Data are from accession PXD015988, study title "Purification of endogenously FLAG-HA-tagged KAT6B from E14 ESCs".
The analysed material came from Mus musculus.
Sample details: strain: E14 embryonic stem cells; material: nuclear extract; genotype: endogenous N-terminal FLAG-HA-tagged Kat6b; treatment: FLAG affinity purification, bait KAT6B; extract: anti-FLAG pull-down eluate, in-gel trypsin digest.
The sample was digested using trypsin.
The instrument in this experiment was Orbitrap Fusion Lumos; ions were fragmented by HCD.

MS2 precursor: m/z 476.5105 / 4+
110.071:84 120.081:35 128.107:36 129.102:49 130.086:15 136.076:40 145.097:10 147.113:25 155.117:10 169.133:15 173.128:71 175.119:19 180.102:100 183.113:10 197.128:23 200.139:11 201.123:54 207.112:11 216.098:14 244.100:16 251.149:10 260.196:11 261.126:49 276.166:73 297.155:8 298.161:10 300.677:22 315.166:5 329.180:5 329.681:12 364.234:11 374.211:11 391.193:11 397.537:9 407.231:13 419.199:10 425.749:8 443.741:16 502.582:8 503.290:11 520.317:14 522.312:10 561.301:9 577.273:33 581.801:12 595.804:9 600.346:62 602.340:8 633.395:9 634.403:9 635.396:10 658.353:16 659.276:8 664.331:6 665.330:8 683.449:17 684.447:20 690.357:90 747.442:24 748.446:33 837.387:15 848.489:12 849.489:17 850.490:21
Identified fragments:
imm. H: 110.071
y5: 600.346
y5++: 300.677
y7: 850.490
y1: 175.119
y4: 503.290
b5++: 298.161
b10++: 595.804
b10+++: 397.537
y7++: 425.749
Peptide call: TKDLHVLMDHLPNTLR
Probability: 90%
Other candidates: none close
Modified residues: none
Formula: C83H139N25O24S
Monoisotopic mass: 1902.0146 Da
Precursor mass error: -0.9 ppm
Explained intensity: 18%
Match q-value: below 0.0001
Protein: Nucleolar pre-ribosomal-associated protein 1 (Urb1, Q571H0)
Location: 1332-1347
Organism: Mus musculus
Measured neutral mass: 1902.013 Da
Residues the ladder does not order: T1-H5, V6-D9, N13-L15